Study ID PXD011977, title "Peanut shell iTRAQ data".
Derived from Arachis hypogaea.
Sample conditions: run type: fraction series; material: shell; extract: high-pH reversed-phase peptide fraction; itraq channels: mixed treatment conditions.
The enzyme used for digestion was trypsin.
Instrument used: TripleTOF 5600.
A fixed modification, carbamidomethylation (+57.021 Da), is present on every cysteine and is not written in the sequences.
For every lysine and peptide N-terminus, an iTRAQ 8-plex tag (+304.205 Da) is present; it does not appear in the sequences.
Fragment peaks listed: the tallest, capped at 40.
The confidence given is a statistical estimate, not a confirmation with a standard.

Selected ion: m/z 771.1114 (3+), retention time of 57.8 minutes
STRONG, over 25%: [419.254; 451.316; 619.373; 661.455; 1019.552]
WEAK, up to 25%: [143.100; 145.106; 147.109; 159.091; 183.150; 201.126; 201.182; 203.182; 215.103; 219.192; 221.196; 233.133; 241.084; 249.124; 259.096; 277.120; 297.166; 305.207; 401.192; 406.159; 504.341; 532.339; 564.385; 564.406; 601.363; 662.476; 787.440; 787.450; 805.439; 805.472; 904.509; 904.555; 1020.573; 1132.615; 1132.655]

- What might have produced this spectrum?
  NLSWVDIFEEIPIK (99%)

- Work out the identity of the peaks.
  - immonium W, 159.09
- VD internal, 215.10
- FE-CO internal, 249.12
- FE internal, 277.12
- FEE internal, 406.16
- b1, 419.25
- y1, 451.32
- a2, 504.34
- b2, 532.34
- y2, 564.41
- b3-H2O, 601.36
- b3, 619.37
- y3, 661.46
- b4-H2O, 787.44
- b4, 805.44
- b5, 904.51
- b6, 1019.55
- b7, 1132.62

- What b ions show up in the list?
  b1, b2, b3, b4, b5, b6 and b7.